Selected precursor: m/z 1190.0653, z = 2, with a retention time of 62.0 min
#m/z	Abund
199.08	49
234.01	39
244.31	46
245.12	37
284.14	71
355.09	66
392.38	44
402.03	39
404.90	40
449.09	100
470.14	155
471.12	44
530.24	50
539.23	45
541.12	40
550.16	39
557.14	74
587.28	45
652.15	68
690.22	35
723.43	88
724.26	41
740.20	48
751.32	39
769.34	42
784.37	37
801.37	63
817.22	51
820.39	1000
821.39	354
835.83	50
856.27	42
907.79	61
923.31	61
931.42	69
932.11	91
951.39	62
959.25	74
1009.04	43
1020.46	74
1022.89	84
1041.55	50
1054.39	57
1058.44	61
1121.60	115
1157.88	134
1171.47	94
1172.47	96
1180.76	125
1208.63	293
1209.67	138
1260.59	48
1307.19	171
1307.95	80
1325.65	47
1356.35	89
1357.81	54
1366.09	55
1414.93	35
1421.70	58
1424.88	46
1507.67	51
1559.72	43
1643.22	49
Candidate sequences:
* LSDSPEQDSLVSTAEPPSFSASK (very strong)
Elemental formula: C101H159N25O41; Calculated mass: 2378.1125 Da; Mass error: +1.5 ppm; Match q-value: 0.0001; From protein: U5 small nuclear ribonucleoprotein TSSC4 (XELAEV_18024349mg, A0A974HKU2); Position in protein: 115-137; Organism: Xenopus laevis; Order not shown by the fragments: L1-D8, L10-V11, A14-E15, P17-S18, S20-A21, S22-K23
Marked peaks:
- 234.01: y2+
- 392.38: y4+
- 539.23: y5+
- 723.43: y7+
- 724.26: y7+ isotope
- 740.20: b7-NH3+
- 820.39: y8+
- 821.39: y8+ isotope
- 959.25: b9+
- 1020.46: y10+
- 1054.39: b10-H2O+
- 1121.60: y11+
- 1171.47: b11+
- 1180.76: precursor-H2O++
- 1208.63: y12+
- 1209.67: y12+ isotope
- 1507.67: y15+
- 1559.72: b15+

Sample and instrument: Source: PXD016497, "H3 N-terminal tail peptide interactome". Species: Xenopus laevis. Recorded for this sample: material: egg extract; extract: biotinylated H3.3 N-terminal tail peptide pull-down, streptavidin beads. The protease here was trypsin. Instrument: Orbitrap Fusion, HCD. Low-resolution MS/MS; allow 0.5 m/z on fragment masses.